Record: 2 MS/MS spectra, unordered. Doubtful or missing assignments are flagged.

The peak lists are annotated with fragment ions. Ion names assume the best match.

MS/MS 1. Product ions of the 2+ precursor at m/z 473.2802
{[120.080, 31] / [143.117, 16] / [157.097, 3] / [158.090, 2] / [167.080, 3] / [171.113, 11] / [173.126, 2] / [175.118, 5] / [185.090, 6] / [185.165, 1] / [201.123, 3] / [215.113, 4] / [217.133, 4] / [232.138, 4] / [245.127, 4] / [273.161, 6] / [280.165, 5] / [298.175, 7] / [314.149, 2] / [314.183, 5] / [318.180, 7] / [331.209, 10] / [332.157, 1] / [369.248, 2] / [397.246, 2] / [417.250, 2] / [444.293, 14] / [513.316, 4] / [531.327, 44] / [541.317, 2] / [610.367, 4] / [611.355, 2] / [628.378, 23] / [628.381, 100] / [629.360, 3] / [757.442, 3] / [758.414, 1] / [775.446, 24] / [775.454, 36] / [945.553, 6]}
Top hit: none found
Precursor neutral mass: 944.546 Da

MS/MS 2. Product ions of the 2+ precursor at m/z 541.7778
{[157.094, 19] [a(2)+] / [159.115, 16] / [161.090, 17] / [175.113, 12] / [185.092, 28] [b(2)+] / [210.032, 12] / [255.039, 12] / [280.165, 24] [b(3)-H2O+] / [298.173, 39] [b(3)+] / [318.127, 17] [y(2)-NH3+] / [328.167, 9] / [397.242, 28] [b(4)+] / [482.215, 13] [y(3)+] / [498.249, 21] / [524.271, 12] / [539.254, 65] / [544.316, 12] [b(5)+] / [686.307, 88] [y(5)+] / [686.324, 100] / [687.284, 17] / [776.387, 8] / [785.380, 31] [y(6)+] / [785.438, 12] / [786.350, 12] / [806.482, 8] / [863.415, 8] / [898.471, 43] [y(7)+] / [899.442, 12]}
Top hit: SPLVFGFC[Carbamidomethyl]R
Confidence in the match: 99%
Modified residues: carbamidomethylation on C8 | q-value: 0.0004 | Precursor neutral mass: 1081.541 Da

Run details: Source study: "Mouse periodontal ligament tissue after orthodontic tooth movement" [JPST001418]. The sample derives from Mus musculus. PFA-fixed, EDTA-decalcified cryosections, laser microdissection; SDS extraction, in-gel trypsin digestion; nanoLC C18 40-min gradient on TripleTOF 5600+, data-dependent acquisition, triplicate injections; Mascot search, spectral counting. Experimental condition: strain: C57BL/6J; material: periodontal ligament, mesial side (compression); treatment: orthodontic tooth movement (Ni-Ti coil spring, 25 gf); time: 14 days. Digest: trypsin. Mass spectrometer used: TripleTOF 5600.